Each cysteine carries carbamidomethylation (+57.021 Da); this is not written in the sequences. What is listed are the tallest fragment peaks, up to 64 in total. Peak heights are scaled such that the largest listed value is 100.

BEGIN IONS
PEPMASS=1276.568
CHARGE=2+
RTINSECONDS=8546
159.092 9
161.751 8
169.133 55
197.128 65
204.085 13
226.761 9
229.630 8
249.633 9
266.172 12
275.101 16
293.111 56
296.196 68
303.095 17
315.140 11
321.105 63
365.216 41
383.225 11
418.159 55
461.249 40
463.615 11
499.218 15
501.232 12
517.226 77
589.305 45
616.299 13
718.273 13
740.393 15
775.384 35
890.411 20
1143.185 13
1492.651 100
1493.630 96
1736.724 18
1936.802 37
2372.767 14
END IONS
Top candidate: (ac)-DYPVVSIEDPFDQDDWGAWQK [secure, 99%]
PTMs: acetylation on the N-terminus
Explained intensity: 73%
Bonds covered: 10 of 20
Protein match: Alpha-enolase (ENO1, P06733)
Residues: 286-306
Order not shown by the fragments: D1-Y2, S6-I7, E8-D9, P10-D14, G17-A18, W19-K21
Interpreted peaks:
y12: 1492.651
b4: 517.226
int(PVV): 296.196
int(PV): 197.128
b2: 321.105
a2: 293.111
int(PV-CO): 169.133
b3: 418.159
y5: 589.305
y3: 461.249
y16: 1936.802
y6: 775.384
y7: 890.411
y14: 1736.724
b2-H2O: 303.095
b4-H2O: 499.218
b5: 616.299
int(PVVS): 383.225
immonium W: 159.092

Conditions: The sample analysed here came from Homo sapiens. Recorded for this sample: material: monocyte culture supernatant (secretome); method: SDS-PAGE in-gel digest, nanoLC-MS/MS Q Exactive HCD, label-free. The sample was digested using trypsin. Which fragmentation method? HCD.